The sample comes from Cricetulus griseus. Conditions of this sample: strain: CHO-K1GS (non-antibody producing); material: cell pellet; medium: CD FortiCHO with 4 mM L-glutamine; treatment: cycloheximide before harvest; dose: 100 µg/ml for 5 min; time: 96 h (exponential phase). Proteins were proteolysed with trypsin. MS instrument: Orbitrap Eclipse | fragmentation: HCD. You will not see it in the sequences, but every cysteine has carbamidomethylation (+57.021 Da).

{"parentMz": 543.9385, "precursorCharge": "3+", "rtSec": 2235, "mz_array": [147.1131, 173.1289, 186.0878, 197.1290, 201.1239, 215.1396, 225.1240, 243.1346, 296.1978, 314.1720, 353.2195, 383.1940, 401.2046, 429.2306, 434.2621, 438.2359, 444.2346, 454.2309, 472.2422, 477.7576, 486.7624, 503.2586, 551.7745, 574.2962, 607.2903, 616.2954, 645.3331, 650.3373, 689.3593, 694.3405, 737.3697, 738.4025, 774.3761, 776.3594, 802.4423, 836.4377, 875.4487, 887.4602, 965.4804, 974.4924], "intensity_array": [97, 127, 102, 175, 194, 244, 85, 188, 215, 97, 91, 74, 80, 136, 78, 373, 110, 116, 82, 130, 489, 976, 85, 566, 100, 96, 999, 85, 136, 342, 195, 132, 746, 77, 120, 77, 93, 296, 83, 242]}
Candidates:
1. ELGVEHEVSTDTSVK (prob. 99%)
Mods: none | Elemental formula: C68H112N18O28 | Theoretical neutral mass: 1628.7893 Da | Error: +2.7 ppm | Bond coverage: 9 of 14 | Measured neutral mass: 1628.794 Da
Peaks accounted for:
mz,ion
147.1131,y(1)
434.2621,y(4)
650.3373,y(6)
737.3697,y(7)
836.4377,y(8)
965.4804,y(9)
551.7745,y(10)^2+
616.2954,y(11)^2+
694.3405,y(13)^2+
243.1346,b(2)
607.2903,y(11)-18^2+
225.1240,b(2)-18
776.3594,b(7)-18
215.1396,a(2)